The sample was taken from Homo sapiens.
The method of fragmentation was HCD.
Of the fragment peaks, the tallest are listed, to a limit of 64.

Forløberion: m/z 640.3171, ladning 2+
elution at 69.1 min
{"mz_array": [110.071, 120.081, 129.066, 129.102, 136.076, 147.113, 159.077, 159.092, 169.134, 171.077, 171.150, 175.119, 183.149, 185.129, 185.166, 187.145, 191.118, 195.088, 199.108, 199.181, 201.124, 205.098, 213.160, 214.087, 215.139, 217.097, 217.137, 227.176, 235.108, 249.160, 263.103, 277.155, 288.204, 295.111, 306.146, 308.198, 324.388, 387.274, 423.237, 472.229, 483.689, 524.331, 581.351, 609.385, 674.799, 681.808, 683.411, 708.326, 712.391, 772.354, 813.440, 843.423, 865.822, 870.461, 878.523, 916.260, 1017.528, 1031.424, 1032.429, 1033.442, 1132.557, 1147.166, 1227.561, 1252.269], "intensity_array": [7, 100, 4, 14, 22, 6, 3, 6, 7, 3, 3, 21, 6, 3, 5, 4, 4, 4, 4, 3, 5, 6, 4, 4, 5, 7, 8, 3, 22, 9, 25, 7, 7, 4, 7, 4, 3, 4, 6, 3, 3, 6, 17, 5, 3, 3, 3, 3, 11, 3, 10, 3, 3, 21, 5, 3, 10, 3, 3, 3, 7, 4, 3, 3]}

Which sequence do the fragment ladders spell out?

The precursor sits at m/z 640.3171 with charge 2+, so the neutral mass is 1278.620 Da.

Series: y; read from: C-terminus; start: water plus a proton (19.018):
y1 175.119: +156.101 = R
y2 288.204: +113.085 = L/I
y3 387.274: +99.070 = V
y4 524.331: +137.057 = H
y5 581.351: +57.020 = G
y6 712.391: +131.040 = M
y7 813.440: +101.049 = T
y8 870.461: +57.021 = G
y9 1017.528: +147.067 = F
y10 1132.557: +115.029 = D
End of the y ladder to MH+: 147.07 = F

The matched sequence, FDFGTMGHVIR, has a theoretical mass of 1278.618 Da. The masses do not tell L from I, so that choice is not read from the ladders.

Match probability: 0.99
Assigned peaks:
- immonium H, 110.071
- immonium F, 120.081
- internal-GT, 159.077
- y1, 175.119
- internal-VI-CO, 185.166
- internal-GH, 195.088
- internal-FG, 205.098
- internal-VI, 213.160
- a2, 235.108
- b2, 263.103
- y2, 288.204
- internal-FGT, 306.146
- y3, 387.274
- y4, 524.331
- y5, 581.351
- y6, 712.391
- y7, 813.440
- y8, 870.461
- y9, 1017.528
- y10, 1132.557